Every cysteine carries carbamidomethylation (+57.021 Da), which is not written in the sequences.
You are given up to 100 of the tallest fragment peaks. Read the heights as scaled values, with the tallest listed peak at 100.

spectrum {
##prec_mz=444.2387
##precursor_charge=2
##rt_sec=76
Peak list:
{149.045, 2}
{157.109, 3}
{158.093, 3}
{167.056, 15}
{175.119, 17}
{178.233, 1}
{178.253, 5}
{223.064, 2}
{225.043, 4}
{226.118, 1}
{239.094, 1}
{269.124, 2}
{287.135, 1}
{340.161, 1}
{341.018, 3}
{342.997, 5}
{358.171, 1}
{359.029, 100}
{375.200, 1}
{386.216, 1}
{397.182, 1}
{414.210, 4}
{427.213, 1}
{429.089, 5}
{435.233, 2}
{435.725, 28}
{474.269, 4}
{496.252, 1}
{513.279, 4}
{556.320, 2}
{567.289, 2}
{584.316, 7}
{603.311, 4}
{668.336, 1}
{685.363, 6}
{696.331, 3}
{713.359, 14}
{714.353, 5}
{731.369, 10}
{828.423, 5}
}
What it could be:
* RQEVAER 0.99
Modifications: none | Monoisotopic mass: 886.4621 Da | Precursor mass error: +0.9 ppm | Bonds covered: 6 of 6 | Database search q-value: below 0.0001 | Species: Moorella thermoacetica | Observed mass: 886.463 Da | Stretches of unproven order: none
Fragment ions: y1 (175.119), y3 (375.200), y4 (474.269), y5 (603.311), y6 (731.369), b3 (414.210), b4 (513.279), b5 (584.316), b6 (713.359), y1-H2O (157.109), y1-NH3 (158.093), y2-NH3 (287.135), y3-NH3 (358.171), b3-NH3 (397.182), b4-NH3 (496.252), b5-NH3 (567.289), b6-NH3 (696.331), a3 (386.216), a5 (556.320), a6 (685.363), precursor-H2O++ (435.233), precursor-NH3++ (435.725)

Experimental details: The material is from Moorella thermoacetica ATCC 39073. Conditions of this sample: strain: ATCC 39073. The protein sample was treated with trypsin for digestion. The instrument in this experiment was Orbitrap Fusion Lumos; ions were fragmented by HCD.